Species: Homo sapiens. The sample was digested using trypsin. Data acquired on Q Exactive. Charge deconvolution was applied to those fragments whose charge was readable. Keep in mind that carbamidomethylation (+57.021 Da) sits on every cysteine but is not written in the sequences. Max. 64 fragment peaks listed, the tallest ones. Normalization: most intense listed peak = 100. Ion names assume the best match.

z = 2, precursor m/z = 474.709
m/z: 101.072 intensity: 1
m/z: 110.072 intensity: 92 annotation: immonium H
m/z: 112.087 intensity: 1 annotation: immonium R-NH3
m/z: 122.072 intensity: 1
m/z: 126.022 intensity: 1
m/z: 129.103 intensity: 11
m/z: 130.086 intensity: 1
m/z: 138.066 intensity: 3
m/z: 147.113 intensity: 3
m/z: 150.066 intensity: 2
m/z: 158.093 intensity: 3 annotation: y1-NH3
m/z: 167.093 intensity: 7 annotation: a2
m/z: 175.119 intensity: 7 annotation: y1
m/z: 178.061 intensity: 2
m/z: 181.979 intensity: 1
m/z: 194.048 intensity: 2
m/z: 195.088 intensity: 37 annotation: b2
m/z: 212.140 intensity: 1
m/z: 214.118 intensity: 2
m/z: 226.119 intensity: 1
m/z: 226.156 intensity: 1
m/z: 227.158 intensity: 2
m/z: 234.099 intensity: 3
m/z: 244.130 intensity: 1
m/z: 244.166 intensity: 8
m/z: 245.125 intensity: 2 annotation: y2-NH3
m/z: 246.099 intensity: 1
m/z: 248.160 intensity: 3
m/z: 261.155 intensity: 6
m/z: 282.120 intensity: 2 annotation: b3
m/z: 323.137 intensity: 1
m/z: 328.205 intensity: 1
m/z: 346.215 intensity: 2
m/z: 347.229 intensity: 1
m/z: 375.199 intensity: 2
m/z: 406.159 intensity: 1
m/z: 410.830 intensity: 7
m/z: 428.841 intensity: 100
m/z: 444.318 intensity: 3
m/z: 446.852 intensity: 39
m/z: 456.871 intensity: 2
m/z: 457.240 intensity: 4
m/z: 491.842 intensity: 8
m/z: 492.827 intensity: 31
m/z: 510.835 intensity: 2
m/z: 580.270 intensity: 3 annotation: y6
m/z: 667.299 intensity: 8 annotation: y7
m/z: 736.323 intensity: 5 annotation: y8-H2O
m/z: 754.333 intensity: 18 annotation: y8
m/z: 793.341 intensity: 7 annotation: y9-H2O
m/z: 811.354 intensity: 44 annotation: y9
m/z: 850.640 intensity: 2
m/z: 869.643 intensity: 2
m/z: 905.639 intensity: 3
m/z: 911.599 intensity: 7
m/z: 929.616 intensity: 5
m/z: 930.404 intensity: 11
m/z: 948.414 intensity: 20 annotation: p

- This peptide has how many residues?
  It has 10 residues.

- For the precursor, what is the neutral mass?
  With 1.00728 as the proton mass, (m/z − 1.00728) × 2 = 947.403 Da.

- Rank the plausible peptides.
  1. HGSSSGSSSR [high]

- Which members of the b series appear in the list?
  b2 and b3.

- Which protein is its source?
  Hornerin (HRNR, Q86YZ3), residues 2149 to 2158.